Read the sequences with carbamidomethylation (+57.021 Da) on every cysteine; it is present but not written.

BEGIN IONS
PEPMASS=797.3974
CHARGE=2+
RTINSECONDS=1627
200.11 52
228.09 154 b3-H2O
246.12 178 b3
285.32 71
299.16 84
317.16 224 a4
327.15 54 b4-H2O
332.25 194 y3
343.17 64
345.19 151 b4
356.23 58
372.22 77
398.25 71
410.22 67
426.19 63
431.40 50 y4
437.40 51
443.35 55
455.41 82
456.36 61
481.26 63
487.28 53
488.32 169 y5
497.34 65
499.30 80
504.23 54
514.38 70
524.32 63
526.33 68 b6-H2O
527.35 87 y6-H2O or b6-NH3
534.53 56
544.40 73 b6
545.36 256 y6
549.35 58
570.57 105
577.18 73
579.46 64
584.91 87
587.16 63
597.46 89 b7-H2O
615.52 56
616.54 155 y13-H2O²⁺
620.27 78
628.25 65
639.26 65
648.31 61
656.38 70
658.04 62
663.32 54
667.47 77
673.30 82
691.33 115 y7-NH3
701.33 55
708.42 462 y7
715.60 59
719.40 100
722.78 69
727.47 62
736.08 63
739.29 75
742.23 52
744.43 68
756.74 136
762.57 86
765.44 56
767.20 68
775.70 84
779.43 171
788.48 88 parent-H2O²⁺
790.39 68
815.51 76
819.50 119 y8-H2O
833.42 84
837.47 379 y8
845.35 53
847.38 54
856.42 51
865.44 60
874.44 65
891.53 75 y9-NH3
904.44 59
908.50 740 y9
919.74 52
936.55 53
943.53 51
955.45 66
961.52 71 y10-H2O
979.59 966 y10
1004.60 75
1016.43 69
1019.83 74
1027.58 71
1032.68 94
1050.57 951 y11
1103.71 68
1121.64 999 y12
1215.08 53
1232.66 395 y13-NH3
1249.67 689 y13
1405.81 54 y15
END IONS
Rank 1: TSGVQAAAAEYGGVNAK
Confidence: high, 99%
PTMs: none
Explained intensity: 62%
Cleavages seen: 13 of 16
Measured neutral mass: 1592.780 Da
Stretches of unproven order: T1-S2, N15-K17

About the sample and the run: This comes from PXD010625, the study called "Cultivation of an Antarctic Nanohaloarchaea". Sample conditions: run type: fraction series; organism: Candidatus Nanohaloarchaeum antarcticus with Halorubrum lacusprofundi (enrichment co-culture); material: cells (whole cell protein extract); extract: SDS-PAGE gel slice, in-gel trypsin digest; fraction: gel slice 95-175 kDa. The peptides come from proteins digested with trypsin. The instrument used was Orbitrap Fusion Lumos. Expect fragment mass errors of up to 0.5 m/z.